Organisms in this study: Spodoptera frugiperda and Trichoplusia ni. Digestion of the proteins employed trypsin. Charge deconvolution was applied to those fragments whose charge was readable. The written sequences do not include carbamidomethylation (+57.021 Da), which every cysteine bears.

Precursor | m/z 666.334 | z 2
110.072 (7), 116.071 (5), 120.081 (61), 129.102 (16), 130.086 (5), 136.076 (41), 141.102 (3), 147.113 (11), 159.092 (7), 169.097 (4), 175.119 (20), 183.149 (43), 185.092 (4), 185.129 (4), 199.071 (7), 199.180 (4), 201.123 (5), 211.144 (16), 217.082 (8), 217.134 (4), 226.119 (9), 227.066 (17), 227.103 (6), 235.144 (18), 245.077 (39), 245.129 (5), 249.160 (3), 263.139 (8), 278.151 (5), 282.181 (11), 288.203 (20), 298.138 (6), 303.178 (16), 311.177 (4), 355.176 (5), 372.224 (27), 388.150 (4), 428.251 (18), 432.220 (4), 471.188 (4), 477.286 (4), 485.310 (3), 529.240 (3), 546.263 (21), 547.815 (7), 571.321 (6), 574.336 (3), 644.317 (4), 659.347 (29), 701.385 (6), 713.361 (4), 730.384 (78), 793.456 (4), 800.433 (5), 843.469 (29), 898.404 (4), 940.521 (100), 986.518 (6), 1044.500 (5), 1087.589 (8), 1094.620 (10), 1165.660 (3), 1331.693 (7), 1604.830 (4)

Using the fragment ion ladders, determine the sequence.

For the precursor at m/z 666.334 in charge state 2+, the neutral mass is 1330.653 Da.

y series from the C-terminal end, starting value H2O + H+ (19.018):
y1 175.119: +156.101 = R
y2 303.178: +128.059 = Q
y3 432.220: +129.042 = E
y4 546.263: +114.043 = N
y5 659.347: +113.084 = L/I
y6 730.384: +71.037 = A
y7 843.469: +113.085 = L/I
y8 940.521: +97.052 = P
y9 1087.589: +147.068 = F
Last y ion to MH+: 244.07 = possibly D + E, or M(+15.99) + P (order not shown)

So far the sequence reads {244.07}FPLALNEQR, with masses in place of the unread parts. Mass does not tell L from I, so L stands for either.

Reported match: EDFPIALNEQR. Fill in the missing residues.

The gap of 244.07 is ED, calculated 244.070.
Whole peptide: calculated 1330.652 Da, measured 1330.653.

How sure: 99%
Annotation:
120.081,immonium F
175.119,y1
183.149,internal PI-CO
185.129,internal IA
211.144,internal PI
217.082,a2
217.134,internal FP-CO
227.066,b2-H2O
245.077,b2
245.129,internal FP
282.181,internal PIA
303.178,y2
432.220,y3
471.188,b4-H2O
529.240,y4-NH3
546.263,y4
659.347,y5
713.361,y6-NH3
730.384,y6
843.469,y7
940.521,y8
1087.589,y9